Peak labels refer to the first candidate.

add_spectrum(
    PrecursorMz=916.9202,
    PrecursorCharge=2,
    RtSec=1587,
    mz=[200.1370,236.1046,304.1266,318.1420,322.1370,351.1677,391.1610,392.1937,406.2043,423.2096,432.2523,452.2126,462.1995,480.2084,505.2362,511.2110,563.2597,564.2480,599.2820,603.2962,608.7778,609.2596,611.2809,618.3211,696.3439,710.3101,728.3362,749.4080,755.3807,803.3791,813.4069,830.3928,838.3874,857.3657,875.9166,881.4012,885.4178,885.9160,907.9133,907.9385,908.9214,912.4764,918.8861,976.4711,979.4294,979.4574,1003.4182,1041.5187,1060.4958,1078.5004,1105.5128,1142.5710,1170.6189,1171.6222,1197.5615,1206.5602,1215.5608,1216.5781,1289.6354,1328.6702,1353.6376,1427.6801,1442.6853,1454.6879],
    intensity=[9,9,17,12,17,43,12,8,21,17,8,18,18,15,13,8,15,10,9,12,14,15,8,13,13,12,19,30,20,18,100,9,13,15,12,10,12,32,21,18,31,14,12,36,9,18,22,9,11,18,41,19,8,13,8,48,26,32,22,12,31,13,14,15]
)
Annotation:
304.1266 int GYT-H2O
322.1370 int GYT
452.2126 a5
462.1995 b5-H2O
480.2084 b5
710.3101 b7-H2O
749.4080 y6-CH4SO
813.4069 y6
857.3657 b8
881.4012 y14++
907.9133 precursor-H2O++
912.4764 y7-CH4SO
976.4711 y7
1041.5187 y8-CH4SO
1105.5128 y8
1206.5602 y9
1289.6354 y10-CH4SO
1353.6376 y10
1454.6879 y11
Candidate: ASGYTFTEYPM(ox)HWVK
Assignment confidence: 0.99
Modifications: oxidation on M11
Precursor mass error: +1.0 ppm
Matched intensity: 41%
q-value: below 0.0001
Precursor neutral mass: 1831.826 Da
Likely co-fragmented peptide: NIYNIHVEDSLEC(cam)VK (2+, m/z 916.95): b4 505.2362, b5 618.3211, b6 755.3807, y9 1078.5004, y10 1215.5608, b12 1427.6801, y12 1442.6853

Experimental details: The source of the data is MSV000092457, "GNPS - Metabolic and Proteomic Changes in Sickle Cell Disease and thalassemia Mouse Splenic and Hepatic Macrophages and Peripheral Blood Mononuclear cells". The sample is from Mus musculus. Protease for the digest: trypsin. Instrument used: timsTOF Pro 2.